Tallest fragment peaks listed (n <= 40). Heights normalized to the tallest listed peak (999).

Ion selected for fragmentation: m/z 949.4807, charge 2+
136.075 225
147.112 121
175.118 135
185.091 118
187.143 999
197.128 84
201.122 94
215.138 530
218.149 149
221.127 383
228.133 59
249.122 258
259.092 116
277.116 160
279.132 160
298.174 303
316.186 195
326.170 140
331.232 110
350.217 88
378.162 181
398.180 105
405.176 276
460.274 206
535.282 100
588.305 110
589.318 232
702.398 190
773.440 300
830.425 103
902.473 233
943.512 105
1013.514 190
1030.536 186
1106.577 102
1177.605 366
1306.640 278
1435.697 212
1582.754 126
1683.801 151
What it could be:
1. TITFEQ[Deamidated]FQEALEELAK [99%]
Formula: C86H132N18O30 | Precursor error: +5.9 ppm | Share of listed intensity explained: 81% | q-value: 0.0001 | Species: Mus musculus | Measured neutral mass: 1896.947 Da
Ion assignments:
mz,ion
147.112,y(1)
218.149,y(2)
331.232,y(3)
460.274,y(4)
589.318,y(5)
702.398,y(6)
773.440,y(7)
902.473,y(8)
1030.536,y(9)
1177.605,y(10)
1306.640,y(11)
1435.697,y(12)
1582.754,y(13)
1683.801,y(14)
215.138,b(2)
316.186,b(3)
201.122,y(2)-NH3
1013.514,y(9)-NH3
197.128,b(2)-H2O
298.174,b(3)-H2O
187.143,a(2)
221.127,internal TF-CO
249.122,internal TF
259.092,internal EQ[Deamidated]
277.116,internal FE
378.162,internal TFE
405.176,internal Q[Deamidated]FQ

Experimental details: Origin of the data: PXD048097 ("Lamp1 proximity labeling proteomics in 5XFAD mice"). The sample analysed here came from Mus musculus. Experimental condition: treatment: proximity labeling with Lamp1 bait. Proteins were proteolysed with trypsin. Spectra were acquired by HCD fragmentation; the instrument was Q Exactive.